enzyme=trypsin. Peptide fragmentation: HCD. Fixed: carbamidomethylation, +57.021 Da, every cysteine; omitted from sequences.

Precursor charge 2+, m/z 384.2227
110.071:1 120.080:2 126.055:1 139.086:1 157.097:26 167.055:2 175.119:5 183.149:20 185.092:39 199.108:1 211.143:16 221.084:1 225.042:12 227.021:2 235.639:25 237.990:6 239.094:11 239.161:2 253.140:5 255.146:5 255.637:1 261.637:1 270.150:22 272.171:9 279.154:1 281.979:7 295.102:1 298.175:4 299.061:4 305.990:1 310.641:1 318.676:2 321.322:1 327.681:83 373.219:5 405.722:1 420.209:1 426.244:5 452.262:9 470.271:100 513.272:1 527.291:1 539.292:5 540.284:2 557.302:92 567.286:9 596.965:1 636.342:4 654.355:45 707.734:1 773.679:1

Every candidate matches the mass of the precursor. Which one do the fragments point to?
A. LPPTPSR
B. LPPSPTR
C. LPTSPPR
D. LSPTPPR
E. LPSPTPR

The answer is E.

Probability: 98%
Peak assignments: y1 = 175.12, y2 = 272.17, y3 = 373.22, y4 = 470.27, y4++ = 235.64, y5 = 557.30, y5++ = 279.15, y6 = 654.36, y6++ = 327.68, b2 = 211.14, b3 = 298.18, y2-NH3 = 255.15, y4-H2O = 452.26, y5-H2O = 539.29, y5-H2O++ = 270.15, y6-H2O = 636.34, y6-H2O++ = 318.68, a2 = 183.15, PS-CO internal = 157.10, PS internal = 185.09, PT internal = 199.11